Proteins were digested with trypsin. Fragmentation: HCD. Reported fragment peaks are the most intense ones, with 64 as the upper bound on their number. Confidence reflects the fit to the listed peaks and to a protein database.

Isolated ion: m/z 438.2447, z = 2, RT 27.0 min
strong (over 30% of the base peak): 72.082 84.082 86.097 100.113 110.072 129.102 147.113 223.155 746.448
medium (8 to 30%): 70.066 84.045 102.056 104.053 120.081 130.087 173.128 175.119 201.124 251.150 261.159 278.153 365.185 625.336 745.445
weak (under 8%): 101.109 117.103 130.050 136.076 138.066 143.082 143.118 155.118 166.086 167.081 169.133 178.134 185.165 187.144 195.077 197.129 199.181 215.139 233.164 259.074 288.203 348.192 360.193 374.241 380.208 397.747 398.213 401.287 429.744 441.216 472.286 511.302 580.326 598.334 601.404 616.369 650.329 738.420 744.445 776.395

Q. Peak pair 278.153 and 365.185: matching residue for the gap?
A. That is a gap of 87.032, so it matches serine (S) (residue mass 87.032).

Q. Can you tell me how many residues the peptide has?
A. 7 residues.

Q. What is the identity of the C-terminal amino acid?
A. It is lysine (K).

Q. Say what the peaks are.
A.
m/z 84.082: immonium K-NH3
m/z 86.097: immonium L/I
m/z 104.053: immonium M
m/z 110.072: immonium H
m/z 120.081: immonium F
m/z 129.102: y1-H2O
m/z 130.087: y1-NH3
m/z 147.113: y1
m/z 173.128: internal-LS-CO
m/z 201.124: internal-LS
m/z 223.155: a2
m/z 233.164: internal-IF-CO
m/z 251.150: b2
m/z 261.159: internal-IF
m/z 278.153: y2
m/z 348.192: internal-FLS
m/z 365.185: y3
m/z 374.241: internal-IFL
m/z 380.208: b3-H2O
m/z 511.302: b4
m/z 580.326: b5-H2O
m/z 598.334: b5
m/z 625.336: y5
m/z 738.420: y6

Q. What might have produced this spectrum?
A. HIFLSMK
How sure: secure
Next best: none